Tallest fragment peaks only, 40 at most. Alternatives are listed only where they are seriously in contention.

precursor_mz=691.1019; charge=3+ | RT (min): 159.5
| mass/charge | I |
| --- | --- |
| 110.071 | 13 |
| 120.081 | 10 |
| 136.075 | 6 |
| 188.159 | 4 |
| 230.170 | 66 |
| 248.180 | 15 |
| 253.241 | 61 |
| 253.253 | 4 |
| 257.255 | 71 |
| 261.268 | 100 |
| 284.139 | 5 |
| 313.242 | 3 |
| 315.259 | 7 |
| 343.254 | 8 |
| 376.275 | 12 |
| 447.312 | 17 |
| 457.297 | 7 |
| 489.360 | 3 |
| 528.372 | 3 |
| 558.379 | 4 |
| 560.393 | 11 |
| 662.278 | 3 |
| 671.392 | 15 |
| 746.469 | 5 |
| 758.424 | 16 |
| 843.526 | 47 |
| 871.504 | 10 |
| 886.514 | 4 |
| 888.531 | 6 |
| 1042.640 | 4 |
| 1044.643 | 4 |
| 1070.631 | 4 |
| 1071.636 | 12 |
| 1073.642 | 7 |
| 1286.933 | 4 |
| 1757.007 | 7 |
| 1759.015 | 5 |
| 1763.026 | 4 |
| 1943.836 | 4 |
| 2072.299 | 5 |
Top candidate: (+229.16)-INVDSIK(+229.16)PWIAK(+229.16)
Probability correct: 0.99
Other candidates: n/a
Calculated monoisotopic mass: 2070.2810 Da
Mass error: +1.4 ppm
Source protein: Serine/arginine repetitive matrix protein 1 (MGAL_10B012013, A0A8B6ER72)
Position in protein: 47-58
Species: Mytilus galloprovincialis
Residues the ladder does not order: V3-D4
Peaks accounted for: 230.170 cleaved tag; 315.259 a1; 343.254 b1; 376.275 y1; 447.312 y2; 457.297 b2; 528.372 a3; 558.379 internal SIK(+229.16); 560.393 y3; 671.392 b4; 746.469 y4; 758.424 b5; 843.526 y5; 871.504 b6

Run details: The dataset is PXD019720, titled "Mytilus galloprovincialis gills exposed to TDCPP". Organism(s): Mytilus galloprovincialis. Experimental condition: run type: fraction series; material: gills; mixed conditions: control, solvent control (acetone) and TDCPP 10 µg/L at 7 and 28 days; extract: high pH reversed-phase peptide fraction; fraction: fraction 8. The protease here was trypsin. Data acquired on LTQ Orbitrap Elite.